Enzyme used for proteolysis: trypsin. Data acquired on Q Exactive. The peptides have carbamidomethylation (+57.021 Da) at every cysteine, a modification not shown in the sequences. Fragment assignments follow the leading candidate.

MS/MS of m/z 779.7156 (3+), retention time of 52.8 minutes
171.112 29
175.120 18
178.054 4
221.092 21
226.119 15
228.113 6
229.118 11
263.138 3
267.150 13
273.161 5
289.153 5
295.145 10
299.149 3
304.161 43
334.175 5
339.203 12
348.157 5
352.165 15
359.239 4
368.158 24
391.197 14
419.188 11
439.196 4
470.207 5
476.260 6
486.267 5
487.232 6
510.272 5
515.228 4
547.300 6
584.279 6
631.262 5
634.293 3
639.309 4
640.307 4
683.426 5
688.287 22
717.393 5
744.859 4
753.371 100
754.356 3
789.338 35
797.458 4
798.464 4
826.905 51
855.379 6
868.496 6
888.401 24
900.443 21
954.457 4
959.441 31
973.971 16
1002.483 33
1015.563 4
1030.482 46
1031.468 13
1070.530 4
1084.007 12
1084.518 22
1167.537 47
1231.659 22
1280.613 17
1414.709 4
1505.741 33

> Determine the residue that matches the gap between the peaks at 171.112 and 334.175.
A residue mass of 163.063, that of tyrosine (Y), matches the observed gap of 163.063.

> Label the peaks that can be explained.
171.11 is b2, 175.12 is y1, 221.09 is int. YG, 226.12 is int. PQ, 263.14 is int. VY, 267.15 is int. FF-CO, 295.15 is int. FF, 304.16 is y2, 334.18 is b3, 339.20 is int. PQL, 352.17 is int. GFF, 368.16 is int. YGF, 391.20 is b4, 419.19 is y3, 476.26 is int. PQLH, 486.27 is int. FPQL, 515.23 is int. YGFF, 547.30 is int. PQLHA, 584.28 is y11++, 631.26 is y5, 688.29 is y6, 744.86 is y14-NH3++, 753.37 is y14++, 789.34 is y7, 826.91 is y15++, 888.40 is y8, 900.44 is y16++, 959.44 is y9, 973.97 is y17++, 1002.48 is y18++, 1030.48 is y10, 1084.01 is y19++, 1084.52 is y19++ 13C, 1167.54 is y11, 1280.61 is y12, 1505.74 is y14

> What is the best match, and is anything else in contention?
AVYGFFFPQLHAAVTGPDDER
P(correct): 99%

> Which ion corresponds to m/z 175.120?
Assignment for m/z 175.120: y1, i.e. the last residue (R), charge 1+.

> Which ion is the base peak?
At m/z 753.371 the ion is y14++, which denotes the last 14 residues (PQLHAAVTGPDDER), charge 2+.

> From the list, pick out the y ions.
y1, y2, y3, y5, y6, y7, y8, y9, y10, y11, y12, y14, y15, y16, y17, y18 and y19.